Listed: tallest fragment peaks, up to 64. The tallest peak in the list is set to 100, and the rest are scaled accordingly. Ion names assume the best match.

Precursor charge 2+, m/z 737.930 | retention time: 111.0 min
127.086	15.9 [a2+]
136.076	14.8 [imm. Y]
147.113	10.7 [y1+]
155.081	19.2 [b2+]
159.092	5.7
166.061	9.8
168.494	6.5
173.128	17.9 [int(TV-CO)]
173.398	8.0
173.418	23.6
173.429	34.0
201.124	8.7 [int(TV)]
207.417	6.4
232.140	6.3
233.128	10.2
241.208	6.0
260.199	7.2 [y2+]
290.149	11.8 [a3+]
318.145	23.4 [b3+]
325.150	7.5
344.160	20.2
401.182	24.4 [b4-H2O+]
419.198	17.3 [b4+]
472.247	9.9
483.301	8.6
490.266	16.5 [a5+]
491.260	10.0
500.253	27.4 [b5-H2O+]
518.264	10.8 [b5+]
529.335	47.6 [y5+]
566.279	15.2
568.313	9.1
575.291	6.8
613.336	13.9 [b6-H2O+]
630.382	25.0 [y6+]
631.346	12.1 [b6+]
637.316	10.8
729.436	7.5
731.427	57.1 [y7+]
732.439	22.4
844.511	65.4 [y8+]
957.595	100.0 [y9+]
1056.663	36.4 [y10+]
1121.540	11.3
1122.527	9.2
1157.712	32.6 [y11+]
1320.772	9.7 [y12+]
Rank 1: GPYTVLLTTPTALK (0.99)
Explained intensity: 70%
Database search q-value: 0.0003
Neutral mass: 1473.845 Da

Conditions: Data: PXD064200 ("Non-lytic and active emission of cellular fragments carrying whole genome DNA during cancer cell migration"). organism=Mus musculus. Proteins were subjected to digestion with trypsin. Data were collected on Orbitrap Fusion.